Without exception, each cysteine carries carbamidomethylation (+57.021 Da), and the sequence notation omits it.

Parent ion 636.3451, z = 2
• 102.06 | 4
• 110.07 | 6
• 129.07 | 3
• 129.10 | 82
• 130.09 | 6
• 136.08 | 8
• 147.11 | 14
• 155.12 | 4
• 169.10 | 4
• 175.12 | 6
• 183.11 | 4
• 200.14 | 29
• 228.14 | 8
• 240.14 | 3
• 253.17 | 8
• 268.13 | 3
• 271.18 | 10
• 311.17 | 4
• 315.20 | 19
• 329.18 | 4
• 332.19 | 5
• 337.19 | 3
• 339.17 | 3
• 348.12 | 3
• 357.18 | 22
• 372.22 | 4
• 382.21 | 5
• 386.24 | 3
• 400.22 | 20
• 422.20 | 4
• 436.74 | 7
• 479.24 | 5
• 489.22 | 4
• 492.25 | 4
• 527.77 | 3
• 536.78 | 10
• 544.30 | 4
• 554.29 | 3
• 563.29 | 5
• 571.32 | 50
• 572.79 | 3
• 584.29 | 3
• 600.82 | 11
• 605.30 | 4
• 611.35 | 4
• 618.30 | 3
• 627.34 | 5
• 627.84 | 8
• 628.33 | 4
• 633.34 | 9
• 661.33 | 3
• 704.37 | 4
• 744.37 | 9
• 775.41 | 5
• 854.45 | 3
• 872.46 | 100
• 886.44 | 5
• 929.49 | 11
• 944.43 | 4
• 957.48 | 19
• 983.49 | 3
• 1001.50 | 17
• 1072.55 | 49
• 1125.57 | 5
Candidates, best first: no reliable match
Precursor neutral mass: 1270.676 Da

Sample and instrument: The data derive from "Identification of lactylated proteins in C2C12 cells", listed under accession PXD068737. The material is from Mus musculus. Experimental condition: strain: C2C12; material: cells; treatment: lactate; dose: 50 mM; extract: anti-lactyl-lysine immunoprecipitation. Cleavage enzyme: trypsin. Acquired on Orbitrap Exploris 480 with HCD.